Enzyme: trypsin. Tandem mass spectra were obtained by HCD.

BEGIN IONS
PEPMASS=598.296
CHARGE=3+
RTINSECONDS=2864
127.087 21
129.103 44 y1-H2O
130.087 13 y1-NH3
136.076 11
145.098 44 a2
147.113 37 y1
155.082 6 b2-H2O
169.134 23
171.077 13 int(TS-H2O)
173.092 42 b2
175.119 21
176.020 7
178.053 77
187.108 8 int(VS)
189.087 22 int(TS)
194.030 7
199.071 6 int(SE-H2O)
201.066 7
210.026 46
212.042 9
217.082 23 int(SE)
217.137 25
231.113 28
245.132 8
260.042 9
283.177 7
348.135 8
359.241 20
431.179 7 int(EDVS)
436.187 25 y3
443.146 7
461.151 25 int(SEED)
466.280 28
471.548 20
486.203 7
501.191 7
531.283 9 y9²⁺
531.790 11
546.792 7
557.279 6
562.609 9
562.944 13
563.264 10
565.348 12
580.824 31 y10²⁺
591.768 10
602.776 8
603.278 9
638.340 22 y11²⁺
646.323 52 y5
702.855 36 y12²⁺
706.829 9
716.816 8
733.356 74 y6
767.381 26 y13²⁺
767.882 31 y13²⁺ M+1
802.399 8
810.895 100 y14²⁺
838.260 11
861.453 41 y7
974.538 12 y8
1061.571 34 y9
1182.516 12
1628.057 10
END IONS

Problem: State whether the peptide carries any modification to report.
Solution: Yes, the peptide bears carbamidomethylation on C14.

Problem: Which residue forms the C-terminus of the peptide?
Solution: Residue: lysine (K).

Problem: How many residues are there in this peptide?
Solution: It has 16 residues.

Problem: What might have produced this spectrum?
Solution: ATSEEDVSIKSPIC(cam)EK
Conf.: secure